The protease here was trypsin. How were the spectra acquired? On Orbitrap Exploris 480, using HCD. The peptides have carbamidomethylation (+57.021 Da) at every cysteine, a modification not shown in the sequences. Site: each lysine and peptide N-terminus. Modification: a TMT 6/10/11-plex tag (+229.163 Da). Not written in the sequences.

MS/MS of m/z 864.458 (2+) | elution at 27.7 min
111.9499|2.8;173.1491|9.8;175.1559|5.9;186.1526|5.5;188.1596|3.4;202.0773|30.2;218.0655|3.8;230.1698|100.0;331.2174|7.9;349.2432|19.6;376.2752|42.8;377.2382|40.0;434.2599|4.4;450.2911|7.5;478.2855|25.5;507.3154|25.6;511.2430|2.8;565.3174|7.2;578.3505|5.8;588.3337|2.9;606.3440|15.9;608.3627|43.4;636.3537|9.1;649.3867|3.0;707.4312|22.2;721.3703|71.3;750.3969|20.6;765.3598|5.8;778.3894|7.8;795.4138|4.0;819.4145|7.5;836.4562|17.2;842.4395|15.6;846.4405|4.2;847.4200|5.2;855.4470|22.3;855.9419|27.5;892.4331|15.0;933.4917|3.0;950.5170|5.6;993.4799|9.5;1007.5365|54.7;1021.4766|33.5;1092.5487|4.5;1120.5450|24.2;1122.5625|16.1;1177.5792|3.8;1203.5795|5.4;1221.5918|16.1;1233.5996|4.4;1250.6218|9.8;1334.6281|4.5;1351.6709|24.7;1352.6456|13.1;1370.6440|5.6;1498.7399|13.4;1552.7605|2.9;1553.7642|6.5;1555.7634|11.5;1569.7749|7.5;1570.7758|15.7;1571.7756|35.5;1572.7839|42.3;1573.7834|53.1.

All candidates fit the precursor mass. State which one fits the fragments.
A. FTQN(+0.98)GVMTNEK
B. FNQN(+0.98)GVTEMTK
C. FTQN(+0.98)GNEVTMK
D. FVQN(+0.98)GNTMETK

(C)

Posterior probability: 0.99
Identified fragments:
| m/z | ion |
|---|---|
| 230.17 | cleaved tag |
| 349.24 | a1+ |
| 376.28 | y1+ |
| 377.24 | b1+ |
| 450.29 | a2+ |
| 478.29 | b2+ |
| 507.32 | y2+ |
| 578.35 | a3+ |
| 588.33 | b3-H2O+ |
| 606.34 | b3+ |
| 608.36 | y3+ |
| 707.43 | y4+ |
| 721.37 | b4+ |
| 750.40 | a5+ |
| 778.39 | b5+ |
| 855.45 | precursor-H2O++ |
| 855.94 | precursor-NH3++ |
| 892.43 | b6+ |
| 933.49 | y6-NH3+ |
| 950.52 | y6+ |
| 993.48 | a7+ |
| 1007.54 | y7+ |
| 1021.48 | b7+ |
| 1092.55 | a8+ |
| 1120.55 | b8+ |
| 1122.56 | y8+ |
| 1203.58 | b9-H2O+ |
| 1221.59 | b9+ |
| 1233.60 | y9-NH3+ |
| 1250.62 | y9+ |
| 1334.63 | b10-H2O+ |
| 1351.67 | y10+ |